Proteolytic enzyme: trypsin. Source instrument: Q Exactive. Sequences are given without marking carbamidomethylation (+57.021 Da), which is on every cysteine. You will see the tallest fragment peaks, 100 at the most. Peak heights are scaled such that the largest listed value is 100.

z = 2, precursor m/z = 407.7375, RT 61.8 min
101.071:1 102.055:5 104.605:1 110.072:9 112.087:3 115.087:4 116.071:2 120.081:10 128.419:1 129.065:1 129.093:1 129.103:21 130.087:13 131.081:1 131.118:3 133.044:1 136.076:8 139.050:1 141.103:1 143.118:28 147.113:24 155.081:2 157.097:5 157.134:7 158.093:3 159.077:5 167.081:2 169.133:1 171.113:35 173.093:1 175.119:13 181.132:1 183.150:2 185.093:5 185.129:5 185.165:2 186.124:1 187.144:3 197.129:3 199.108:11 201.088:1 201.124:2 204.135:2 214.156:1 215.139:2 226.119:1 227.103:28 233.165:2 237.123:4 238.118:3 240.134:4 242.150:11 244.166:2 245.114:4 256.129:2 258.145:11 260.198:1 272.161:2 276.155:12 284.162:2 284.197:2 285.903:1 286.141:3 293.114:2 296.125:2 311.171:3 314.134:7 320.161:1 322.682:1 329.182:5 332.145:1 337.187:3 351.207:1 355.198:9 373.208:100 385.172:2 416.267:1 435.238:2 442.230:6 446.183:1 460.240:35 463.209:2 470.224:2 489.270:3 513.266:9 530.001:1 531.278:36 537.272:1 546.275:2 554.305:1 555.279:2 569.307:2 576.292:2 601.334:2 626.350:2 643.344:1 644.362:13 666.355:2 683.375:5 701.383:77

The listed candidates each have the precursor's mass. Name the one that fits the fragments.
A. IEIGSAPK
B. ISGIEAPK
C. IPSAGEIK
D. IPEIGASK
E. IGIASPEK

E, i.e. IGIASPEK. Totals of matched b and y ions: 3 for A, 5 for B, 4 for C, 2 for D and 10 for E.

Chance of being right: 99%
Matched peaks:
m/z 102.055: imm. E
m/z 129.103: y1-H2O
m/z 130.087: y1-NH3
m/z 131.081: internal AS-CO
m/z 143.118: a2
m/z 147.113: y1
m/z 157.097: internal SP-CO
m/z 157.134: internal IA-CO
m/z 159.077: internal AS
m/z 167.081: internal SP-H2O
m/z 171.113: b2
m/z 185.093: internal SP
m/z 185.129: internal IA
m/z 199.108: internal PE-CO
m/z 227.103: internal PE
m/z 238.118: internal ASP-H2O
m/z 242.150: internal GIA
m/z 256.129: internal ASP
m/z 258.145: y2-H2O
m/z 272.161: internal IAS
m/z 276.155: y2
m/z 284.197: b3
m/z 296.125: internal SPE-H2O
m/z 314.134: internal SPE
m/z 322.682: y6 2+
m/z 329.182: internal GIAS
m/z 355.198: y3-H2O
m/z 373.208: y3
m/z 385.172: internal ASPE
m/z 442.230: y4-H2O
m/z 460.240: y4
m/z 513.266: y5-H2O
m/z 531.278: y5
m/z 626.350: y6-H2O
m/z 644.362: y6
m/z 683.375: y7-H2O
m/z 701.383: y7